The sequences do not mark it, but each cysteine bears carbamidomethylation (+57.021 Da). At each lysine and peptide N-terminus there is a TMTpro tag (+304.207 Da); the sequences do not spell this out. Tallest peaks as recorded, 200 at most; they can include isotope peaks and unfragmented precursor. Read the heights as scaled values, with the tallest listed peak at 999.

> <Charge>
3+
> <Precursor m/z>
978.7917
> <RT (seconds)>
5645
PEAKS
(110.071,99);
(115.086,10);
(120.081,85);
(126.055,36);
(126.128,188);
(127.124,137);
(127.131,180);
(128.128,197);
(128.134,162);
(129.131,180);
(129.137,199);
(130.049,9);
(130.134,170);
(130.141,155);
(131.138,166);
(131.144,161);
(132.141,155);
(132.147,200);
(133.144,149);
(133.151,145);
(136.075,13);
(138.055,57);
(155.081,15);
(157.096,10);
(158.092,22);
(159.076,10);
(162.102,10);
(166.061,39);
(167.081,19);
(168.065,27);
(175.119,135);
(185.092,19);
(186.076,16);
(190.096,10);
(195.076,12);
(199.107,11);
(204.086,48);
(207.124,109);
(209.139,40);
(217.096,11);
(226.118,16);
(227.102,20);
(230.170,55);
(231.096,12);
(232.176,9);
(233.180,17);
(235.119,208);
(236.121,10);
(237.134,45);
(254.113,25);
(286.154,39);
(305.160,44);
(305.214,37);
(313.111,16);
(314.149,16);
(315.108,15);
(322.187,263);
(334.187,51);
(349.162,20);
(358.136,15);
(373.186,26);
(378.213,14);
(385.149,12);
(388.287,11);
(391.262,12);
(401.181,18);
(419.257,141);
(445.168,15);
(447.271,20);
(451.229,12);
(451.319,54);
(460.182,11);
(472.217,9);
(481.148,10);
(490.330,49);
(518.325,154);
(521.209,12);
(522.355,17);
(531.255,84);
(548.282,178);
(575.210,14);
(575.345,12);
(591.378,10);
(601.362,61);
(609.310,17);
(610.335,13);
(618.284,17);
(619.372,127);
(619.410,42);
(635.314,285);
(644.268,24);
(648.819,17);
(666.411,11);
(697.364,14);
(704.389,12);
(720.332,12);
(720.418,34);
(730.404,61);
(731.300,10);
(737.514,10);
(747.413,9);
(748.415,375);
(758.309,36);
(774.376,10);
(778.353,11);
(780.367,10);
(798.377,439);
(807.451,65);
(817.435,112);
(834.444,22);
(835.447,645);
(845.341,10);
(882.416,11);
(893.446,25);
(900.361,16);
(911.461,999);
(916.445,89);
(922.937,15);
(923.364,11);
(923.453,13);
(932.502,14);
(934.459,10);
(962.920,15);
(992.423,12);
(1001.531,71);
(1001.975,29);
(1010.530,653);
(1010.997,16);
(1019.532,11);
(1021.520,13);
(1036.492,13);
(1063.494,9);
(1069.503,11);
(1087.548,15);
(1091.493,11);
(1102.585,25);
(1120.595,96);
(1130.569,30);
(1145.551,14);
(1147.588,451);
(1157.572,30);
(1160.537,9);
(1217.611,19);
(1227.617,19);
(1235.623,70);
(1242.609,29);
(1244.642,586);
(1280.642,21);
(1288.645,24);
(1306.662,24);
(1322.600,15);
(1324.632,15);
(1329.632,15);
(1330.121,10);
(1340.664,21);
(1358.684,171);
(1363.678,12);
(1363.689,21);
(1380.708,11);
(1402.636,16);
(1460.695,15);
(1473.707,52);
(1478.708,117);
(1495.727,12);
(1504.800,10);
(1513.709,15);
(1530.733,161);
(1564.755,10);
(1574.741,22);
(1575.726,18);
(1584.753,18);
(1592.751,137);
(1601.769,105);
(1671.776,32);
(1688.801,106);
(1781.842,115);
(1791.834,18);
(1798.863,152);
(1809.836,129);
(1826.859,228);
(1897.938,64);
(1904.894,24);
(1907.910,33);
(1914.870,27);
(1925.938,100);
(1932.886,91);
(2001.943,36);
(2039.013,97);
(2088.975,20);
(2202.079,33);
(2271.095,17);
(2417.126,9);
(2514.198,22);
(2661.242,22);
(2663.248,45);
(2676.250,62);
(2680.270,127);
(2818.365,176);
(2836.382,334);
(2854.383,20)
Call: NVTESPS(+79.97)FSAGDNPHVLYSPEFR
Est. probability: 98%
Other contenders: none
Elemental formula: C121[13C]7H190N31[15N]2O44P
Mass error: -0.8 ppm
Bond coverage: 21 of 22
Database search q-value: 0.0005
Measured neutral mass: 2933.353 Da
Residues whose order the peaks leave open: S7-F8
Peak annotations:
911.461: y7+
1010.530: y8+
835.447: b5+
1244.642: y10+
1147.588: y9+
798.377: y6+
748.415: b4+
635.314: y5+
322.187: y2+
1826.859: b15-H3PO4+
235.119: int(PH)
132.147: tag reporter
129.137: tag reporter
128.128: tag reporter
126.128: tag reporter
127.131: tag reporter
129.131: tag reporter
548.282: y4+
1358.684: y11+
130.134: tag reporter
131.138: tag reporter
128.134: tag reporter
1530.733: y13+
131.144: tag reporter
132.141: tag reporter
130.141: tag reporter
518.325: b2+
133.144: tag reporter
133.151: tag reporter
419.257: b1+
127.124: tag reporter
1592.751: b13-H3PO4+
175.119: y1+
619.372: b3+
1478.708: b12-H3PO4+
817.435: b5-H2O+
207.124: int(PH-CO)
1688.801: y15+
1601.769: y14+
1925.938: b16-H3PO4+
110.071: immonium H
2039.013: b17-H3PO4+
120.081: immonium F
531.255: y4-NH3+
1001.531: b7-H3PO4+
1235.623: b9-H3PO4+
807.451: a5+
601.362: b3-H2O+
730.404: b4-H2O+
1473.707: y12+
334.187: int(PHV)
490.330: a2+
237.134: int(HV)
305.160: y2-NH3+
209.139: int(HV-CO)
305.214: tag ion
2001.943: y18-H3PO4+
720.418: a4+
2202.079: b18-H3PO4+
1671.776: y15-NH3+
1130.569: y9-NH3+
893.446: y7-H2O+
1306.662: b10-H3PO4+
1904.894: y17-H3PO4+
158.092: y1-NH3+
1363.689: b11-H3PO4+
1340.664: y11-H2O+
447.271: int(PHVL)
227.102: int(PE)
349.162: int(NPH)
2088.975: y19-H3PO4+
167.081: int(SP-H2O)
185.092: int(SP)
1227.617: y10-NH3+
1584.753: y14-NH3+
618.284: y5-NH3+
226.118: y3++
962.920: b15++
358.136: int(AGDN)
1513.709: y13-NH3+
932.502: b6+
697.364: int(PHVLYS)
610.335: int(PHVLY)
136.075: immonium Y
391.262: a1+
231.096: int(TE)
451.229: y3+
199.107: int(PE-CO)
159.076: int(SA)
157.096: int(SP-CO)
236.121: int(PH) 13C
591.378: a3+
780.367: y6-H2O+

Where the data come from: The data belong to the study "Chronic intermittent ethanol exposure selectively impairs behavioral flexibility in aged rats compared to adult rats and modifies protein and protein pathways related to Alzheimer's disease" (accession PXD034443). The origin of the sample is Rattus norvegicus. The sample: material: hippocampus; time: aged (70 weeks old at start); extract: phosphopeptide enrichment; tmt mix: ethanol gavage and water gavage rats; fraction: 11. The digest was prepared with trypsin. Acquisition was done on Q Exactive HF.